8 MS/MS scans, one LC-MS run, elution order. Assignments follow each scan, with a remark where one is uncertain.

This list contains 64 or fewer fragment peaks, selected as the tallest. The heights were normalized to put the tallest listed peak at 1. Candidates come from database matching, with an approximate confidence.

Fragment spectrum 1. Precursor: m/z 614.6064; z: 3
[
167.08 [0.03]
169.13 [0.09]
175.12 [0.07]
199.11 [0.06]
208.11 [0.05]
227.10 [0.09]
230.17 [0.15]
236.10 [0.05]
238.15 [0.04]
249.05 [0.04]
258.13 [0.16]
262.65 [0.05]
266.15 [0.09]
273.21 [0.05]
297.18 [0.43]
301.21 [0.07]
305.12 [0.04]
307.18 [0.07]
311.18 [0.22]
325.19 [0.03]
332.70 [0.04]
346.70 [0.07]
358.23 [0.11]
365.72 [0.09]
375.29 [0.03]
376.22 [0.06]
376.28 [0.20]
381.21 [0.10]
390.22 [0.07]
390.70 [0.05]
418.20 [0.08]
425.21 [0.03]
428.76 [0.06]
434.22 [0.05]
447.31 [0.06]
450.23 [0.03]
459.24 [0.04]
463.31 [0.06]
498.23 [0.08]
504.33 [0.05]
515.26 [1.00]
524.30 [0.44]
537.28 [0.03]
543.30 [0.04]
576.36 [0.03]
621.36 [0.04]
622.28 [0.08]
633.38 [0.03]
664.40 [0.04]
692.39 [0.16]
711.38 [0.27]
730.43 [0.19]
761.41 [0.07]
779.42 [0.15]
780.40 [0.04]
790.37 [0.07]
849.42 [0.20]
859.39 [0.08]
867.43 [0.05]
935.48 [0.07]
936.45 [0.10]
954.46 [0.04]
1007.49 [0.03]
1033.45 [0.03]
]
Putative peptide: [+229.1629]-AGPS[+79.9663]PASSS[+79.9663]PVPGGER, 98%
Fragment assignments: 515.26: y5, 524.30: b4-98, 711.38: y7, 258.13: y5^2, 692.39: b6-98, 230.17: tag ion, 779.42: b7-98, 358.23: b2, 418.20: y4, 859.39: b7-18, 622.28: b4, 498.23: y5-17, 790.37: b6, 175.12: y1, 301.21: b1, 390.70: y8-98^2, 273.21: a1, 867.43: y9-98, 434.22: y9-98^2, 954.46: y10-98, 621.36: b5-98, 780.40: y8-98, 1033.45: b9-98

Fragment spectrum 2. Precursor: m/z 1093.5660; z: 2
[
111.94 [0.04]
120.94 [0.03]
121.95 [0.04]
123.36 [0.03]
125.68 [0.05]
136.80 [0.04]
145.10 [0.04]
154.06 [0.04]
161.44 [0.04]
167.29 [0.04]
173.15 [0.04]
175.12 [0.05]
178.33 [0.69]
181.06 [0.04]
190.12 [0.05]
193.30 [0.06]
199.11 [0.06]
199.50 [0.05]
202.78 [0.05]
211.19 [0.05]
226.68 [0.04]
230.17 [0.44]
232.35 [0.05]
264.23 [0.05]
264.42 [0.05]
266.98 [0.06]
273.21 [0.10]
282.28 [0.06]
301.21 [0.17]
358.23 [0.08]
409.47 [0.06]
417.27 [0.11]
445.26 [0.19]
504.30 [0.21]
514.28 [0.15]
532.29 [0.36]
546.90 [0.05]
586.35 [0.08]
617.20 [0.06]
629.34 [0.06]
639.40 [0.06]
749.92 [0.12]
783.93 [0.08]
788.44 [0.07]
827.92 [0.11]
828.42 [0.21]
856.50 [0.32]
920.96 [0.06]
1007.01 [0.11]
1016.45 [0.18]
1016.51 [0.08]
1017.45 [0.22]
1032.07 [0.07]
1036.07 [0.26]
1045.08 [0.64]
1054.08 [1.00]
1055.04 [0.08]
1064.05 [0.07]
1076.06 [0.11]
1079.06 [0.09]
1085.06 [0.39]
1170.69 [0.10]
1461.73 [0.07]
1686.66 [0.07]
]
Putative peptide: [+229.1629]-AGSSPPSK[+229.1629]PTEY[+79.9663]VTAR, 85%
Fragment assignments: 230.17: tag ion, 1085.06: prec-17^2, 532.29: b4, 1017.45: y8 iso1, 504.30: a4, 828.42: y12^2 iso1, 445.26: b3, 1016.45: y8, 301.21: b1, 514.28: b4-18, 417.27: a3, 827.92: y12^2, 1170.69: b8, 273.21: a1, 358.23: b2, 639.40: internal-PPSK[+229.1629], 629.34: b5, 175.12: y1

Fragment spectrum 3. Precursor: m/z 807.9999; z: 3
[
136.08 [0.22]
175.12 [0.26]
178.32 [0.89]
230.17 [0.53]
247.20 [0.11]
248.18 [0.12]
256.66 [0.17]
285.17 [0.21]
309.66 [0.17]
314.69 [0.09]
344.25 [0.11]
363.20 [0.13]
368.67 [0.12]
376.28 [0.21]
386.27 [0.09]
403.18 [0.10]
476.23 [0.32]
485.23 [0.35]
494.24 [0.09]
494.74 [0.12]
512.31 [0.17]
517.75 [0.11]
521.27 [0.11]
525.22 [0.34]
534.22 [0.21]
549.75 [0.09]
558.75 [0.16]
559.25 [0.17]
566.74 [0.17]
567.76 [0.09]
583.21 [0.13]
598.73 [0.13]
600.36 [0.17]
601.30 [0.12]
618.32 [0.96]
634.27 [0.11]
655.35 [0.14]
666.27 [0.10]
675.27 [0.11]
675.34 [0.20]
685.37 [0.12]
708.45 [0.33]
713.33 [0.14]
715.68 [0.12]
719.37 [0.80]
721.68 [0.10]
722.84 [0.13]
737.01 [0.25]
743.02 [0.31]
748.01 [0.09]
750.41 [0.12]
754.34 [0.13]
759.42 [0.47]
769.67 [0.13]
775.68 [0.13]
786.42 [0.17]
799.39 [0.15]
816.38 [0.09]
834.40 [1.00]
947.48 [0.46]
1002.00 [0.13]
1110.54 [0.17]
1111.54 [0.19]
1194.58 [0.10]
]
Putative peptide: [+229.1629]-RGS[+79.9663]GS[+79.9663]SEDM[+15.9949]YLDTPTSASR, 70%; alternatively [+229.1629]-RGS[+79.9663]GSS[+79.9663]EDM[+15.9949]YLDTPTSASR, 30%
The fragments leave the site open.
Fragment assignments (top candidate): 834.40: y8, 618.32: y6, 719.37: y7, 230.17: tag ion, 947.48: y9, 175.12: y1, 136.08: imm. Y, 534.22: b8-98^2, 285.17: b4-98^2, 1111.54: y10 iso1, 309.66: y6^2, 256.66: b3-98^2, 512.31: b3-98, 1110.54: y10, 583.21: b8^2, 368.67: b5-98^2, 601.30: y6-17, 521.27: y5, 816.38: y8-18, 386.27: b1

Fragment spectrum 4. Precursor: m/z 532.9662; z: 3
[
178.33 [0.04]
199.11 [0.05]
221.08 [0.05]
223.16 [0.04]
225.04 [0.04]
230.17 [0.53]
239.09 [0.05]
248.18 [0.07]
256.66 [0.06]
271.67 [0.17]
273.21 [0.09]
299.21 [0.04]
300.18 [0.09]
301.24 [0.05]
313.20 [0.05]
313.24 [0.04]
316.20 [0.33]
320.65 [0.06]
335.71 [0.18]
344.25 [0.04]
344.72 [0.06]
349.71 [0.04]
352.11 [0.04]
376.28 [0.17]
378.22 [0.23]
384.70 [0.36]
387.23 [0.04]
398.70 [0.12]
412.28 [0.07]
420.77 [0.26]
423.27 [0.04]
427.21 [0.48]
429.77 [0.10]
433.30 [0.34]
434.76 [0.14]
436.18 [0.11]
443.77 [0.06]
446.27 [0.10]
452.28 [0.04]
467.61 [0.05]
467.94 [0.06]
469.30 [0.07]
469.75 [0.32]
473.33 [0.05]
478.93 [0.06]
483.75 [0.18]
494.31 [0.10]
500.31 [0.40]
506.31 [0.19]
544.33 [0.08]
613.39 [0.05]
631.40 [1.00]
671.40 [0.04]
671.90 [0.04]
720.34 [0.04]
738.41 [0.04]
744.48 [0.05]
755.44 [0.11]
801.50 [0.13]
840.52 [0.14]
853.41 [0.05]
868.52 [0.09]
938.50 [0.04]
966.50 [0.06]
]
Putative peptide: [+229.1629]-RSS[+79.9663]GVGLPTGK[+229.1629], 60%; alternatively [+229.1629]-RS[+79.9663]SGVGLPTGK[+229.1629], 40%
The fragments leave the site open.
Fragment assignments (top candidate): 631.40: y4, 230.17: tag ion, 427.21: b6^2, 500.31: prec-98^3, 433.30: y2, 316.20: y4^2, 378.22: b6-98^2, 483.75: b7^2, 376.28: y1, 271.67: b3-98^2, 434.76: b7-98^2, 801.50: y6, 398.70: b5^2, 755.44: b6-98, 868.52: b7-98, 300.18: b4-98^2, 320.65: b3^2, 966.50: b7, 744.48: y5, 199.11: internal-PT, 613.39: y4-18, 853.41: b6, 349.71: b5-98^2, 938.50: a7

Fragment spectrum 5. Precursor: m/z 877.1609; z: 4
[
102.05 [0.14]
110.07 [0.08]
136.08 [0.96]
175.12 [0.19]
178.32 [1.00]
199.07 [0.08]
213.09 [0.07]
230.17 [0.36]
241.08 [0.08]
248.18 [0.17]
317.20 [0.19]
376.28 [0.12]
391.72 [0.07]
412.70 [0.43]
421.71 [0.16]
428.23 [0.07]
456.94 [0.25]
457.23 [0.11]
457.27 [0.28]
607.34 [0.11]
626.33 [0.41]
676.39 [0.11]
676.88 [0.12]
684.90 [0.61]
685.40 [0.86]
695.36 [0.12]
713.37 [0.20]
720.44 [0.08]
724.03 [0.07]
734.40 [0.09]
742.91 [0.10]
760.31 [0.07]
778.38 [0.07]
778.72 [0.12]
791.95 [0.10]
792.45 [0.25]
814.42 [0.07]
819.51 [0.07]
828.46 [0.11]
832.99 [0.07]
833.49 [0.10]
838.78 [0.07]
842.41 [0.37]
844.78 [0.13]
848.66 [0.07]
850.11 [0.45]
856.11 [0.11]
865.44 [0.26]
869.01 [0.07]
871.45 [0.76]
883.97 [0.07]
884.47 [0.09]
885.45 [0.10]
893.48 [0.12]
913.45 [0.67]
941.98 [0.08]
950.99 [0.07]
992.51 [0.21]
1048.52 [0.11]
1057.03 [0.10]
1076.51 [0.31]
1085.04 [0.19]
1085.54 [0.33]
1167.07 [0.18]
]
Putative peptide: [+229.1629]-SPPDSEAYYGETDS[+79.9663]DVDGPATQEK[+229.1629]PRR, 75%; alternatively [+229.1629]-SPPDSEAYYGET[+79.9663]DSDVDGPATQEK[+229.1629]PRR, 10%
The fragments leave the site open.
Fragment assignments (top candidate): 136.08: imm. Y, 685.40: y10^2 iso1, 913.45: b7, 684.90: y10^2, 626.33: b4, 842.41: b6, 230.17: tag ion, 1085.54: y18-98^2 iso1, 1076.51: b8, 457.27: y10^3 iso1, 456.94: y10^3, 713.37: b5, 175.12: y1, 1085.04: y18-98^2, 317.20: b1, 102.05: imm. E, 676.88: y10-17^2 iso1, 695.36: b5-18, 676.39: y10-17^2, 1048.52: a8, 885.45: a7, 791.95: y12^2, 884.47: y14-98^2 iso1, 814.42: a6, 883.97: y14-98^2

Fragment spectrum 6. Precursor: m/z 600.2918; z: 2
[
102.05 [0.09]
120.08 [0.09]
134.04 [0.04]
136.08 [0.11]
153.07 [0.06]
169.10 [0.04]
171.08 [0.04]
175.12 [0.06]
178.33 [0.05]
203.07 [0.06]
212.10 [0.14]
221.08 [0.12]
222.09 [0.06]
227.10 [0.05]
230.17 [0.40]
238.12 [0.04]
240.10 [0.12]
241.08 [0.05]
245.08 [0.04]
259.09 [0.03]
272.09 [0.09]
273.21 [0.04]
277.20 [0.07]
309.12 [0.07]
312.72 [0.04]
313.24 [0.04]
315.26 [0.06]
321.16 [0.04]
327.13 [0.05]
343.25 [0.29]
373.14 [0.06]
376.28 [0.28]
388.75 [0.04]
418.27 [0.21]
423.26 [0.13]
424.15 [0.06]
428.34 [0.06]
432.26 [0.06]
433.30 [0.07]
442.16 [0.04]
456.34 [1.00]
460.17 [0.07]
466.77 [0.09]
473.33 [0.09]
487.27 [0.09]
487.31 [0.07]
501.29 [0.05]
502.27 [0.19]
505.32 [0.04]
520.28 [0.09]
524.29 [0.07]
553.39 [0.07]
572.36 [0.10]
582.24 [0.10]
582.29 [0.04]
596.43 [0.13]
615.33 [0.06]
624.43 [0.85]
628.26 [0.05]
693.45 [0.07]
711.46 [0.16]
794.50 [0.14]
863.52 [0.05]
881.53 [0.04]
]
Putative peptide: [+229.1629]-LIPASTS[+79.9663]SD, 65%; alternatively [+229.1629]-LIPAST[+79.9663]SSD, 30%
The fragments leave the site open.
Fragment assignments (top candidate): 456.34: b2, 624.43: b4, 230.17: tag ion, 343.25: b1, 711.46: b5, 794.50: b6-18, 596.43: a4, 221.08: y2, 693.45: b5-18, 553.39: b3, 203.07: y2-18, 315.26: a1, 428.34: a2, 881.53: b7-98, 169.10: internal-PA, 134.04: y1

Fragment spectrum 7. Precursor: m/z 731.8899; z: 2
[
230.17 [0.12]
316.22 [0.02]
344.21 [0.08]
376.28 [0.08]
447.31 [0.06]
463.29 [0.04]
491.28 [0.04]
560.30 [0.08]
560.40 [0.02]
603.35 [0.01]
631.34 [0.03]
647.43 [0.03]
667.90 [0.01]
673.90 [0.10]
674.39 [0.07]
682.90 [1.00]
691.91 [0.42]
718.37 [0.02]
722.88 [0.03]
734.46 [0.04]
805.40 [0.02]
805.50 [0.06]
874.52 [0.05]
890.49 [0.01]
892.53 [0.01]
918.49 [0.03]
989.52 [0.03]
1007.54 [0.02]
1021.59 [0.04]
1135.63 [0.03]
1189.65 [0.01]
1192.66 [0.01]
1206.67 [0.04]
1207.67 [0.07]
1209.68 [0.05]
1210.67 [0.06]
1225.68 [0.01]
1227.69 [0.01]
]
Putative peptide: [+229.1629]-NFS[+79.9663]ASSIAK[+229.1629], 99%
Fragment assignments: 682.90: prec-98^2, 230.17: tag ion, 344.21: b1, 376.28: y1, 560.30: b3-98, 447.31: y2, 805.50: y6, 874.52: y7-98, 1021.59: y8-98, 491.28: b2, 734.46: y5, 463.29: a2, 722.88: prec-18^2, 647.43: y4, 918.49: b7-98, 989.52: b8-98, 631.34: b4-98, 560.40: y3, 805.40: b6-98, 316.22: a1, 718.37: b5-98

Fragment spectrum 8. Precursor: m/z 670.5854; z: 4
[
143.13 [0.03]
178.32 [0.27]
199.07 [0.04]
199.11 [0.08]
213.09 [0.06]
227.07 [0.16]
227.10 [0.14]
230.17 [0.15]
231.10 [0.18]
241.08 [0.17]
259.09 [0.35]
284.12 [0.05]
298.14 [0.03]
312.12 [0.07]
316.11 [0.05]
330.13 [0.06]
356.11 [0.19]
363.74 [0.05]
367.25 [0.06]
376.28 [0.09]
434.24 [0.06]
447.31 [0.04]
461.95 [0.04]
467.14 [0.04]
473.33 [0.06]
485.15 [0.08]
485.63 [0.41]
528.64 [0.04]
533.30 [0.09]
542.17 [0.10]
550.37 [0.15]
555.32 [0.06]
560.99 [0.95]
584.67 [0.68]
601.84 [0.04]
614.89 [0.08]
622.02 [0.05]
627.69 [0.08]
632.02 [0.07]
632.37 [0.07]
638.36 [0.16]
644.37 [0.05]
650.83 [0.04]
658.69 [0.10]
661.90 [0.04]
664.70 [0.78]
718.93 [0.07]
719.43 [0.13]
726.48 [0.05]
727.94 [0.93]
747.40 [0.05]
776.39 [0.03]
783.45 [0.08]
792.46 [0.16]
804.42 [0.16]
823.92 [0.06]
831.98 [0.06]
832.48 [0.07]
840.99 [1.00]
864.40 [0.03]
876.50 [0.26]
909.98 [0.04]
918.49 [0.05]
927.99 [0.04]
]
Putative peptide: [+229.1629]-LS[+79.9663]SSK[+229.1629]SGDNSSSSLGDVVTGTR, 30%; alternatively [+229.1629]-LSSSK[+229.1629]S[+79.9663]GDNSSSSLGDVVTGTR, 25%; alternatively [+229.1629]-LSS[+79.9663]SK[+229.1629]SGDNSSSSLGDVVTGTR, 15%; alternatively [+229.1629]-LSSS[+79.9663]K[+229.1629]SGDNSSSSLGDVVTGTR, 15%
The fragments leave the site open.
Fragment assignments (top candidate): 804.42: y8, 230.17: tag ion, 533.30: y5, 632.37: y6, 434.24: y4, 747.40: y7, 601.84: b8-98^2, 650.83: b8^2

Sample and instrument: Derived from Mus musculus. Conditions of this sample: strain: C57BL/6J; material: quadriceps muscle; extract: TiO2 phosphopeptide enrichment (acetyl-lysine flow-through); sex: male; mixed groups: young, aged, aged + Corylin, pooled reference. The proteins underwent trypsin digestion. Acquisition was done on Orbitrap Fusion Lumos.